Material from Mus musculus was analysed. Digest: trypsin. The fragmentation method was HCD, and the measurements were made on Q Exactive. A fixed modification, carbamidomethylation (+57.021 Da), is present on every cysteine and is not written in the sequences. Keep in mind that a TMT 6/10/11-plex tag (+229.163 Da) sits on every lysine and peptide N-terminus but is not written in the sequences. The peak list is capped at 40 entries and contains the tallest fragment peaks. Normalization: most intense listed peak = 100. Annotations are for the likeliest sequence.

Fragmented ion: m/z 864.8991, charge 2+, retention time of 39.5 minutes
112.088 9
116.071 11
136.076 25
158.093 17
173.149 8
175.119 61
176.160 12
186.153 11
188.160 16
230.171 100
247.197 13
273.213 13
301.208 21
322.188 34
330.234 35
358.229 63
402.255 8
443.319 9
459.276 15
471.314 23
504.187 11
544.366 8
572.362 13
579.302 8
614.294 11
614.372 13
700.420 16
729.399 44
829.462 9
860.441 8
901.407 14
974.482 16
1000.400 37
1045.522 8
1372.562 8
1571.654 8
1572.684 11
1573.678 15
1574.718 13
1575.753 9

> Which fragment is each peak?
175.119 = y_1 | 1000.400 = y_8 | 358.229 = b_1 | 471.314 = b_2 | 614.372 = b_3 | 729.399 = b_4 | 860.441 = b_5 | 974.482 = b_6 | 1045.522 = b_7 | 158.093 = y_1-NH3 | 504.187 = y_4-NH3 | 330.234 = a_1 | 443.319 = a_2 | 112.088 = imm R-NH3 | 136.076 = imm Y | 230.171 = intact tag

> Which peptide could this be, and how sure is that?
- QLE(me)DMNAYCGER, probability 90%

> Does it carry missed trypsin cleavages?
None.

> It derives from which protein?
Myosin-binding protein C, slow-type (Mybpc1, A0A571BEN1), residues 334 to 345.